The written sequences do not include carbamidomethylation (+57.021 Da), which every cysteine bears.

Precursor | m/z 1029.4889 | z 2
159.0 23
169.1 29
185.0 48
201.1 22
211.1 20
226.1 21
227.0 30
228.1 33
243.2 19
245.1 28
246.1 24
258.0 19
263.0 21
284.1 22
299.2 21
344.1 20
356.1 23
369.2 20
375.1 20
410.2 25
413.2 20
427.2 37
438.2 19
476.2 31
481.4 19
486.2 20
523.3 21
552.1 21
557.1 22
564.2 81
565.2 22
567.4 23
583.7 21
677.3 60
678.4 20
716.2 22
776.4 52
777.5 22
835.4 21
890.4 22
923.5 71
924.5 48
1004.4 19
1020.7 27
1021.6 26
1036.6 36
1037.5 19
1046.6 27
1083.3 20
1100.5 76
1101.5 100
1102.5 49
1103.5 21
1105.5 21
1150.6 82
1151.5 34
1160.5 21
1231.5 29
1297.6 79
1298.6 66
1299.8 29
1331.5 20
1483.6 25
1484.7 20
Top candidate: EDENSWFNLFVIHQNR(+10.01) (high, 99%)
PTMs: a heavy SILAC label on R16
Chemical formula: C86[13C]6H130N22[15N]4O28
Calculated mass: 2056.9631 Da
Share of listed intensity explained: 50%
Cleavages seen: 11 of 15
Protein: Double-strand break repair protein MRE11 (MRE11, P49959)
Taxon: Homo sapiens
Order taken from the database: E1-D2, E3-W6
Fragment assignments: 159.0 (immonium W), 185.0 (y1), 227.0 (b2-H2O), 245.1 (b2), 299.2 (y2), 356.1 (b3-H2O), 410.2 (y3-NH3), 427.2 (y3), 557.1 (b5-H2O), 564.2 (y4), 565.2 (y4 M+1), 677.3 (y5), 678.4 (y5 M+1), 776.4 (y6), 777.5 (y6 M+1), 890.4 (b7-H2O), 923.5 (y7), 924.5 (y7 M+1), 1004.4 (b8-H2O), 1020.7 (precursor-H2O 2+), 1036.6 (y8), 1037.5 (y8 M+1), 1150.6 (y9), 1151.5 (y9 M+1), 1297.6 (y10), 1298.6 (y10 M+1)

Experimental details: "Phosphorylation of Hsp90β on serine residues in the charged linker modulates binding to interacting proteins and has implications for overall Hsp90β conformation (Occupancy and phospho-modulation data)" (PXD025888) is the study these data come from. Taxonomy: Homo sapiens. Analysis was carried out on Orbitrap Fusion. MS2 resolution: low (0.5 m/z tolerance).